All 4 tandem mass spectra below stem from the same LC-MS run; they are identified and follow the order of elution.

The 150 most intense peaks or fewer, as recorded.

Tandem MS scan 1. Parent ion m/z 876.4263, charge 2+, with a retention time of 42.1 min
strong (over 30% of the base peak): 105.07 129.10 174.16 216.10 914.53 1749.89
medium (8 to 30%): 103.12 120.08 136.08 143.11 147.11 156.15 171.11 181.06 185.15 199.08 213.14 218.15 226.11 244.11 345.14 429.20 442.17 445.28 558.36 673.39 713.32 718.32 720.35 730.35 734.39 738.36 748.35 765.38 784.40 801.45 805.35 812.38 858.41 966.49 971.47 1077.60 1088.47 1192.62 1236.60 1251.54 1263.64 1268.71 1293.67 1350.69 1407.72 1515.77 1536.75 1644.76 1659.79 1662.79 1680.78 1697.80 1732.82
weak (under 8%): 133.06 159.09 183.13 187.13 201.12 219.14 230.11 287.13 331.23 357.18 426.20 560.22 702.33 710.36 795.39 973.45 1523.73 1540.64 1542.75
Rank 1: SQENTDYLQDLNIAK (high)
Explained peaks: y1-H2O = 129.10 | imm(Y) = 136.08 | y1 = 147.11 | y2-NH3 = 201.12 | b2 = 216.10 | y2 = 218.15 | y3 = 331.23 | b3 = 345.14 | int LQD = 357.18 | y4 = 445.28 | y5 = 558.36 | y6 = 673.39 | y7 = 801.45 | y8 = 914.53 | y9 = 1077.60 | y10 = 1192.62 | y11 = 1293.67 | y12 = 1407.72 | y13 = 1536.75

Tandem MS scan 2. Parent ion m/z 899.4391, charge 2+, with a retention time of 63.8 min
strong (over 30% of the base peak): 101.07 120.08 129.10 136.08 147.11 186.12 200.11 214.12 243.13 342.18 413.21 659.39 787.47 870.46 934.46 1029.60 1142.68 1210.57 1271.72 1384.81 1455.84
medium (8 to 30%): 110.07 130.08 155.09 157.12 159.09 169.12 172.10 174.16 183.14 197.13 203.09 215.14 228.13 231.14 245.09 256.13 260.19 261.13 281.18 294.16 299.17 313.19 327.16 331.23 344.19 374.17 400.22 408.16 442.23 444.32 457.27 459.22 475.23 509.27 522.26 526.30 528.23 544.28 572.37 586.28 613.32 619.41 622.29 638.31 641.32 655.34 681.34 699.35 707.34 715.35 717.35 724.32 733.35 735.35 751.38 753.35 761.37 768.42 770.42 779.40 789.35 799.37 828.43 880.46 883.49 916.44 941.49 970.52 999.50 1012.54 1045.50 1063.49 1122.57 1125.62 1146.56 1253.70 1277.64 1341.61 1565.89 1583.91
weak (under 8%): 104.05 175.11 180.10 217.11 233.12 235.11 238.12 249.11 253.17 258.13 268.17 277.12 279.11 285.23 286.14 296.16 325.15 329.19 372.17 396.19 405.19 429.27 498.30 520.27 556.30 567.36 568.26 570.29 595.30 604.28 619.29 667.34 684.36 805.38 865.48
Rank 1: LTLEMFEPISDDIM[Oxidation]K (high)
Explained peaks: imm(M) = 104.05 | imm(F) = 120.08 | y1 = 147.11 | b2-H2O = 197.13 | b2 = 215.14 | y2-NH3 = 277.12 | a4 = 429.27 | b4 = 457.27 | y8-NH3(2+) = 459.22 | y4 = 522.26 | b5-H2O = 570.29 | b6-H2O = 717.35 | y6 = 724.32 | y8-CH4SO = 870.46 | y8-H2O = 916.44 | y8 = 934.46 | y9-CH4SO = 999.50 | y9-H2O = 1045.50 | y9 = 1063.49 | y10 = 1210.57 | y11 = 1341.61
Probable co-eluting peptide: NVQALEIELQSQLALK, 2+, precursor 899.01. Ions: b2 = 214.12 | y3 = 331.23 | b3 = 342.18 | b4 = 413.21 | y4 = 444.32 | b5 = 526.30 | b6 = 655.34 | y7 = 787.47 | y9 = 1029.60 | y10 = 1142.68 | y11 = 1271.72 | y12 = 1384.81 | y13 = 1455.84 | y14 = 1583.91

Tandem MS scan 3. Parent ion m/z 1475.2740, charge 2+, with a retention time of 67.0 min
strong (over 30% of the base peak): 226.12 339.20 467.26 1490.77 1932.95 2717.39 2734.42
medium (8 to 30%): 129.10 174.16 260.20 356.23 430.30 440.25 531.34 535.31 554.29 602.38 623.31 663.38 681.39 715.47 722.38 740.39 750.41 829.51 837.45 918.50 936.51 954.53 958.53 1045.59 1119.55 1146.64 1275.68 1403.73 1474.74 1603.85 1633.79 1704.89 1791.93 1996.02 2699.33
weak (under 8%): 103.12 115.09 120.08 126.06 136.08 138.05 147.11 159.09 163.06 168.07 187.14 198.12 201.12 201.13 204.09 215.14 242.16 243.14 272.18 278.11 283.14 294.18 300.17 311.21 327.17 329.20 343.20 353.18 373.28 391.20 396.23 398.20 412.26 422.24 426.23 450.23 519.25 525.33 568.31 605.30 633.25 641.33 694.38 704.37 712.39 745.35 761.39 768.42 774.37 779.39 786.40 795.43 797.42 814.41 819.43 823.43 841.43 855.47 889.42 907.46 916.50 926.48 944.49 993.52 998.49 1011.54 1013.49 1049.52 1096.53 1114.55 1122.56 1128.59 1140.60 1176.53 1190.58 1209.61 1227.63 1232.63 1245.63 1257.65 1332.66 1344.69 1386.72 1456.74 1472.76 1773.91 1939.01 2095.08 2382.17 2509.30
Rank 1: LTPQLQSSVGFSTLSQETSENLATGILK (high)
Explained peaks: imm(F) = 120.08 | y1 = 147.11 | a2 = 187.14 | int PQ-CO = 198.12 | int LS = 201.12 | b2 = 215.14 | int PQ = 226.12 | y2 = 260.20 | b3-H2O = 294.18 | int TPQ = 327.17 | int PQL = 339.20 | int LATG = 343.20 | y3 = 373.28 | int SVGF = 391.20 | a4 = 412.26 | b4-H2O = 422.24 | y4 = 430.30 | b4 = 440.25 | int PQLQ = 467.26 | y5 = 531.34 | b5-H2O = 535.31 | int PQLQS = 554.29 | y6 = 602.38 | int PQLQSS = 641.33 | b6-H2O = 663.38 | b6 = 681.39 | y7 = 715.47 | b7-H2O = 750.41 | b7 = 768.42 | y8 = 829.51 | b8-H2O = 837.45 | b8 = 855.47 | b9-H2O = 936.51 | b9 = 954.53 | b10-H2O = 993.52 | b10 = 1011.54 | y10 = 1045.59 | b11-H2O = 1140.60 | y11 = 1146.64 | y23-NH3(2+) = 1190.58 | b12-H2O = 1227.63 | b12 = 1245.63 | y12-H2O = 1257.65 | y12 = 1275.68 | y13-NH3 = 1386.72 | y13 = 1403.73 | y14-H2O = 1472.76 | y14 = 1490.77 | y15 = 1603.85 | y16 = 1704.89 | y17-H2O = 1773.91 | y17 = 1791.93 | y18 = 1939.01 | y19 = 1996.02 | y20 = 2095.08 | y26-H2O = 2717.39

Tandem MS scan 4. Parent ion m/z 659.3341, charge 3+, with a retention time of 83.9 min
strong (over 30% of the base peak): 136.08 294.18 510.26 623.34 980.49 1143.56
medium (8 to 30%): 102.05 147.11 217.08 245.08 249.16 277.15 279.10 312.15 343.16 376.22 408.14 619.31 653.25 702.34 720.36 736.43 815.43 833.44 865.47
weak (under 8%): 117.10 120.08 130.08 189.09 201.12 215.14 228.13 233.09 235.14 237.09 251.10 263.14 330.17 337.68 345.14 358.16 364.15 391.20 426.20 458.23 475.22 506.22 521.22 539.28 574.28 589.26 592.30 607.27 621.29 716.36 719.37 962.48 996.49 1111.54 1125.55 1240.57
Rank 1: IYVQDTIYDELLSEFK (high)
Explained peaks: imm(E) = 102.05 | imm(F) = 120.08 | y1-NH3 = 130.08 | imm(Y) = 136.08 | y1 = 147.11 | int DT-CO = 189.09 | int LS = 201.12 | int TI = 215.14 | int DT = 217.08 | int VQ = 228.13 | int YV-CO = 235.14 | int DE = 245.08 | a2 = 249.16 | int YD-CO = 251.10 | int YV = 263.14 | b2 = 277.15 | int YD = 279.10 | y2 = 294.18 | int DTI-H2O = 312.15 | int DTI = 330.17 | int VQD = 343.16 | int QDT = 345.14 | int DEL = 358.16 | int SEF = 364.15 | b3 = 376.22 | int YVQ = 391.20 | int YDE = 408.14 | int QDTI = 458.23 | int YVQD = 506.22 | y4 = 510.26 | int IYDE = 521.22 | b5 = 619.31 | y5 = 623.34 | b6-H2O = 702.34 | b6 = 720.36 | y6 = 736.43 | b7-H2O = 815.43 | b7 = 833.44 | y7 = 865.47 | y8-H2O = 962.48 | y8 = 980.49 | b9 = 1111.54 | y9-H2O = 1125.55 | y9 = 1143.56 | b10 = 1240.57

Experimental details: For digestion, trypsin was used.